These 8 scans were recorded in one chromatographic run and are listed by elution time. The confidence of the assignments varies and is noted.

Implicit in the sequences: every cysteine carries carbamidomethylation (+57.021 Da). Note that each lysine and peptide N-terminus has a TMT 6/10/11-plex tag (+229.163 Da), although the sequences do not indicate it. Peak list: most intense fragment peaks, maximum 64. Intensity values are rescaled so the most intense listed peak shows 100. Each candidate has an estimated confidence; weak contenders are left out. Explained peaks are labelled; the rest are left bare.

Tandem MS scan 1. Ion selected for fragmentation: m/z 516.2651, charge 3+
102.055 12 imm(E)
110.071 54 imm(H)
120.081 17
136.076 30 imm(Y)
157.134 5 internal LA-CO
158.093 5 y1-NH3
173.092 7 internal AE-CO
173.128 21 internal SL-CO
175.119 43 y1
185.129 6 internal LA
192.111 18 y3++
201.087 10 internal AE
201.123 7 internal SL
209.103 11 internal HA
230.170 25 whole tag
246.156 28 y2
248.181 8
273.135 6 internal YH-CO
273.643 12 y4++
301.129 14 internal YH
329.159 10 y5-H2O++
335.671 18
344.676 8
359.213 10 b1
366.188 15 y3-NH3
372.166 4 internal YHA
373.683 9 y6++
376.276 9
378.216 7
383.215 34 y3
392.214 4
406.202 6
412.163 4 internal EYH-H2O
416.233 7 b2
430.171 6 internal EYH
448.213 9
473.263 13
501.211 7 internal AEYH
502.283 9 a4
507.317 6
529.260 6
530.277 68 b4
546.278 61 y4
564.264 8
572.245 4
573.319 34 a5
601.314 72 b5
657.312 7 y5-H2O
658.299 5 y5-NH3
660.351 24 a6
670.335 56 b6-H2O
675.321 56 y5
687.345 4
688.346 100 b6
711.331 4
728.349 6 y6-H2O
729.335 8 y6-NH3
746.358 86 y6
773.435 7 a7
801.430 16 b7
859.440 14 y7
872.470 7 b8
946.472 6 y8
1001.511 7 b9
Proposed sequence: EGGGASLAEYHAR (prob. 99%)

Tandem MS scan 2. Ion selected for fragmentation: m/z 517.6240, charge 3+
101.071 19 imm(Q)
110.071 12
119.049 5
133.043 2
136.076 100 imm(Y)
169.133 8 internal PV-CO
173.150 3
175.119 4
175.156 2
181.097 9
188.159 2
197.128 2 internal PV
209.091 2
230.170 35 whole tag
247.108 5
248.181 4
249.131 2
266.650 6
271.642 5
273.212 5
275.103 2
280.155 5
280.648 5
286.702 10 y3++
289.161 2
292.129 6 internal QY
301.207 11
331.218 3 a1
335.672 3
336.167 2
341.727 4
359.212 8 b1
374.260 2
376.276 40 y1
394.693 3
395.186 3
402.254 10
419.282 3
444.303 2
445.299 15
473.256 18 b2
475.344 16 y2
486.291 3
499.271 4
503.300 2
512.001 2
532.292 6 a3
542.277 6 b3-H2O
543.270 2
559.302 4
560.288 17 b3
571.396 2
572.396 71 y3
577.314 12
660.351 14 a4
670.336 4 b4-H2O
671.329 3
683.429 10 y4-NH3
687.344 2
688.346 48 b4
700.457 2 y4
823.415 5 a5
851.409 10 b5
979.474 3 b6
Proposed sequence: ENSQYQPVK (prob. 99%)

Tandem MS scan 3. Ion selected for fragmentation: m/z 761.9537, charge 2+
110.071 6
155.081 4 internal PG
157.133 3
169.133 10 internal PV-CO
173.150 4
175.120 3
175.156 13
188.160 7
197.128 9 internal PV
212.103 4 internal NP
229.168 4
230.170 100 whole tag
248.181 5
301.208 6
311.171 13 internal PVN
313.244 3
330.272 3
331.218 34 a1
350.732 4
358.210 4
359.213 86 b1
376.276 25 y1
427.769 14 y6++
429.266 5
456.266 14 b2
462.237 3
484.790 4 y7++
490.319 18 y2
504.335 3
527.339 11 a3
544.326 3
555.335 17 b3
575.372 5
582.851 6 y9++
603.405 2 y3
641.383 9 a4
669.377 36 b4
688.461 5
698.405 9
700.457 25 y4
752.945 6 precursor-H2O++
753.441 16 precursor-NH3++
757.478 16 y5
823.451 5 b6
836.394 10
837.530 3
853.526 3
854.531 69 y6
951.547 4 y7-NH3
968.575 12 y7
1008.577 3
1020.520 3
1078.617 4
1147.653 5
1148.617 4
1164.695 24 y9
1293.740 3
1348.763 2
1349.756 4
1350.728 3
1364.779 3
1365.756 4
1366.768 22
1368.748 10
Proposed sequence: EPVNPGPLNK (prob. 99%)

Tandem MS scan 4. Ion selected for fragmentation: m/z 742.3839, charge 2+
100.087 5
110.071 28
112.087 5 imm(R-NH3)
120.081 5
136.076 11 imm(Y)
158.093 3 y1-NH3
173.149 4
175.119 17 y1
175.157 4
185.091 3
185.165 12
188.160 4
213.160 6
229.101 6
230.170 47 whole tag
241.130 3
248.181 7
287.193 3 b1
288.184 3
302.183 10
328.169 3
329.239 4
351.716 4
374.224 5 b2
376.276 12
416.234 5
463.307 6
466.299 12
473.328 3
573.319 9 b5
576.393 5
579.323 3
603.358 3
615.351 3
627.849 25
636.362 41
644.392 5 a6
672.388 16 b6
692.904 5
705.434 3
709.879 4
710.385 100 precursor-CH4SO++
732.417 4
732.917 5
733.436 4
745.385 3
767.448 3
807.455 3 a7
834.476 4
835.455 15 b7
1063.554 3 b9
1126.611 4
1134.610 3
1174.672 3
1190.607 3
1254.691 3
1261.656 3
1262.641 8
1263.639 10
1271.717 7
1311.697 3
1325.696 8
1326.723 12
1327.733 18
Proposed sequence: GSAGAVYPMVM(+15.99)R (prob. 60%); GSAGAVYPM(+15.99)VMR (prob. 30%)
Localization is not certain.

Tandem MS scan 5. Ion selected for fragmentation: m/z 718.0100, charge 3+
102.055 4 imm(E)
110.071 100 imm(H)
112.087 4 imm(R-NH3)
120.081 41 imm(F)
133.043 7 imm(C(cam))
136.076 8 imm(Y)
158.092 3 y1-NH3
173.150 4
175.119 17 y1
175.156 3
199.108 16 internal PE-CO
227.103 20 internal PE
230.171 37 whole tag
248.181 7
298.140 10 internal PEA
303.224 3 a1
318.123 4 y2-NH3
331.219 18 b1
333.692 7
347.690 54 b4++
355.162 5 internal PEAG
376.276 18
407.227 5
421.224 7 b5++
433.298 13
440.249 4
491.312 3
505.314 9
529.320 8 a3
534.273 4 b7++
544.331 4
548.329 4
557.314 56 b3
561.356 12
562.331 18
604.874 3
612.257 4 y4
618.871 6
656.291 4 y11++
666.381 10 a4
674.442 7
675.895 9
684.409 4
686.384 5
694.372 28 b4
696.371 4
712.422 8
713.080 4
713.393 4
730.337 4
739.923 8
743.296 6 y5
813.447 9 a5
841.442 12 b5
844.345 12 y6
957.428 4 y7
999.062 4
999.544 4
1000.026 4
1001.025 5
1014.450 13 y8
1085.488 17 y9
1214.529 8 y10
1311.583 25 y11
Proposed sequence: TPEHFPEAGLTMNYCR (prob. 99%)

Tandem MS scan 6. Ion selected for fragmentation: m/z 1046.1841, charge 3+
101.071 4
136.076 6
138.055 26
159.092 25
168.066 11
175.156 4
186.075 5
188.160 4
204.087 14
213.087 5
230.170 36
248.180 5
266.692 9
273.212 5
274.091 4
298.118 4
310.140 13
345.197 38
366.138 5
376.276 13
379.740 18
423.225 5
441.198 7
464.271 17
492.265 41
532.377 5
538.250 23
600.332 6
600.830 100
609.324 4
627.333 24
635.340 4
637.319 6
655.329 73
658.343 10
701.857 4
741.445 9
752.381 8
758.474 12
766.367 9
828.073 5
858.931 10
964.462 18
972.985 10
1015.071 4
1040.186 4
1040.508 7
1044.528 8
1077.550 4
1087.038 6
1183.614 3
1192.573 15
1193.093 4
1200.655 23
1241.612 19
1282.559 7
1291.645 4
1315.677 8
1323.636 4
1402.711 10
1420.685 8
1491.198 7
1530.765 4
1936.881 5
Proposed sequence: unknown

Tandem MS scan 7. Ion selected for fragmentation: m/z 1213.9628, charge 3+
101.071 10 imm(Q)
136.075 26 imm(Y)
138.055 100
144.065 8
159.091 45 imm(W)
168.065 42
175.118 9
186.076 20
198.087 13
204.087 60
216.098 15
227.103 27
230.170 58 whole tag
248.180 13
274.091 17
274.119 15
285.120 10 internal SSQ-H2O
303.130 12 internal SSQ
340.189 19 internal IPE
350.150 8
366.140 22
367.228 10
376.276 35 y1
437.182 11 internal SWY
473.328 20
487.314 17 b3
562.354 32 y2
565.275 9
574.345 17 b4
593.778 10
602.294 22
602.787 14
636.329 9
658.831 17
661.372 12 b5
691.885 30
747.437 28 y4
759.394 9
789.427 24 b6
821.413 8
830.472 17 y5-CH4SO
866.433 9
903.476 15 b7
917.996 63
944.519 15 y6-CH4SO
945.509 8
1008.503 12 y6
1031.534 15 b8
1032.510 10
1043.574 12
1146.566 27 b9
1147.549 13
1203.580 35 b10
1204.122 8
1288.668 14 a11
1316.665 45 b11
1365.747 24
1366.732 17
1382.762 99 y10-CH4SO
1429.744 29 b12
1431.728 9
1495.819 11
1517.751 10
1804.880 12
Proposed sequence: GSLSSQNQDGILSQSWYIPELVNM(+15.99)GQWK (prob. 90%)

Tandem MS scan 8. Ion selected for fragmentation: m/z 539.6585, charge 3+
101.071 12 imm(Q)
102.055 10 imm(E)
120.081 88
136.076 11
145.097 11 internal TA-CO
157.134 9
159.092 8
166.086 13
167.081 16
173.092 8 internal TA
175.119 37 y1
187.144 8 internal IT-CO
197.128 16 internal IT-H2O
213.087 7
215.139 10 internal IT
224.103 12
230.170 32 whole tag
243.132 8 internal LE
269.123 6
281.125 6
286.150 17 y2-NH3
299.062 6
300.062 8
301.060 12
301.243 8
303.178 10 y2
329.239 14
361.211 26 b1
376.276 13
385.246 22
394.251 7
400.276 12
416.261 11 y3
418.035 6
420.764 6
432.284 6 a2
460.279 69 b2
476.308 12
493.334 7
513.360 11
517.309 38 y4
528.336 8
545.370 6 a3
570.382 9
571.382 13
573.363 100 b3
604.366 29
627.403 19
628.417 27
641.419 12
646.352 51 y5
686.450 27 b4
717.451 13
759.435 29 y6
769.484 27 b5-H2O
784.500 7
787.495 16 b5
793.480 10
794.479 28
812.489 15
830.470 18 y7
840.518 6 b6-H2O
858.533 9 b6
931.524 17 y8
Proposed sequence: MVIITALETIQR (prob. 99%)

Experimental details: Source species: Canis lupus. Serum proteomes of dogs were compared across four groups: healthy controls, idiopathic epilepsy with antiepileptic medication, idiopathic epilepsy without medication, and structural epilepsy. Samples were labeled with TMT six-plex and pooled with an internal standard. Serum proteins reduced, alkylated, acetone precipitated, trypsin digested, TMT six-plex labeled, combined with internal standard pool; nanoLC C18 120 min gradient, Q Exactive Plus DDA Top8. Sample details: material: serum. The proteins had been digested by trypsin.